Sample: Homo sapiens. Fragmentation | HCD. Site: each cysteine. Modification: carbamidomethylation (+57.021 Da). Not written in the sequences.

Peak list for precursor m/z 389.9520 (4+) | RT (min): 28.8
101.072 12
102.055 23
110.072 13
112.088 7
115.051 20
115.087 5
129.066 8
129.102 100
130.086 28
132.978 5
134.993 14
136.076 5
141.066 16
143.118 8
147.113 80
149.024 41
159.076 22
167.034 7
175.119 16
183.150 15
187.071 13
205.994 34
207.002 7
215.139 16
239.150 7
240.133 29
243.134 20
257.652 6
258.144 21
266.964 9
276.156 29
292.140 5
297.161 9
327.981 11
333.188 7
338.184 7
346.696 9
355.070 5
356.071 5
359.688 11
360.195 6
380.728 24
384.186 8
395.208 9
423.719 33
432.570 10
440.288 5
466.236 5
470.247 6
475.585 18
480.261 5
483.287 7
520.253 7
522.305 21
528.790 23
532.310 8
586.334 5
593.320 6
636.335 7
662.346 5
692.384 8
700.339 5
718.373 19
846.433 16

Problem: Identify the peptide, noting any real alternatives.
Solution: GGEEKPIGAGEEKQK (90%)

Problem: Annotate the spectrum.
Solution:
147.113  y1
532.310  y4
718.373  y6
359.688  y6++
240.133  y6+++
395.208  y7++
846.433  y8
423.719  y8++
480.261  y9++
528.790  y10++
115.051  b2
129.102  y1-H2O
130.086  y1-NH3
258.144  y2-NH3
257.652  y4-H2O++
101.072  imm Q
102.055  imm E

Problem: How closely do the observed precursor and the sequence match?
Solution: The theoretical value, m/z 389.9533, yields a relative error of -3.4 ppm.

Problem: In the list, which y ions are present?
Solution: y1, y4, y6, y7, y8, y9 and y10.